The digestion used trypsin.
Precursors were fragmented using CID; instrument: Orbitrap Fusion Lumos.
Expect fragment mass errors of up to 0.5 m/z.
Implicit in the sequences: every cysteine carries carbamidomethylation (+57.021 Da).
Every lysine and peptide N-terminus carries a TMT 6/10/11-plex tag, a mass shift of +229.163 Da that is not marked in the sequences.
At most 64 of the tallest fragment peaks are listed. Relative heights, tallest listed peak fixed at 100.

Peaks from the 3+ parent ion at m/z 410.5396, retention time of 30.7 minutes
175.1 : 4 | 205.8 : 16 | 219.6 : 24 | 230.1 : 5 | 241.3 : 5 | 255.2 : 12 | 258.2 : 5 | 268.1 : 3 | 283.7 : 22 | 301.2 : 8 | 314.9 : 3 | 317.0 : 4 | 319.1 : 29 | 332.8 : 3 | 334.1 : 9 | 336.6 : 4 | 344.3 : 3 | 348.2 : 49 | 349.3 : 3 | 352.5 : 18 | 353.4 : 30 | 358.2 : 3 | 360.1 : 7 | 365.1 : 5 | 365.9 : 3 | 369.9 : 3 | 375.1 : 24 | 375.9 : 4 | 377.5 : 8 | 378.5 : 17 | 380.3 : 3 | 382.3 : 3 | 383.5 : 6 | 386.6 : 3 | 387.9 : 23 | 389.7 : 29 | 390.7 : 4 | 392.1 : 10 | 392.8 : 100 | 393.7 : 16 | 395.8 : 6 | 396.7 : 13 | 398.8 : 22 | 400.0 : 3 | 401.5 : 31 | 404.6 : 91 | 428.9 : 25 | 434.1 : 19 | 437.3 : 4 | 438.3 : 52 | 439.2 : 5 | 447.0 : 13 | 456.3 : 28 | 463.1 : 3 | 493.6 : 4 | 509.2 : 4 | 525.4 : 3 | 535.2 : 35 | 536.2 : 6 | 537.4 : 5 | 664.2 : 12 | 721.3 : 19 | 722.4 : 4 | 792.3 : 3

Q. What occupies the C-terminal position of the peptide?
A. The residue is arginine (R).

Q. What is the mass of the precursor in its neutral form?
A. 1228.597 Da. Working: subtract the proton mass 1.00728 from the m/z, then multiply by 3.

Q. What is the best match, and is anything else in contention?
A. AHAGETDGSR
Probability: 99%
Alternative assignments: nothing close

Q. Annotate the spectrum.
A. 175.1 is y(1), 219.6 is b(2) 2+, 255.2 is b(3) 2+, 268.1 is y(5) 2+, 283.7 is b(4) 2+, 301.2 is b(1), 319.1 is y(3), 332.8 is y(6) 2+, 348.2 is b(5) 2+, 389.7 is b(6)-H2O 2+, 396.7 is y(8) 2+, 398.8 is b(6) 2+, 404.6 is parent-H2O 3+, 434.1 is y(4), 438.3 is b(2), 439.2 is b(2) M+1, 456.3 is b(7) 2+ or y(9)-H2O 2+, 509.2 is b(3), 535.2 is y(5), 536.2 is y(5) M+1, 664.2 is y(6), 721.3 is y(7), 722.4 is y(7) M+1, 792.3 is y(8)

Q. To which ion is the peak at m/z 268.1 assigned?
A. m/z 268.1, ion y(5) 2+, the last 5 residues (TDGSR), charge 2+.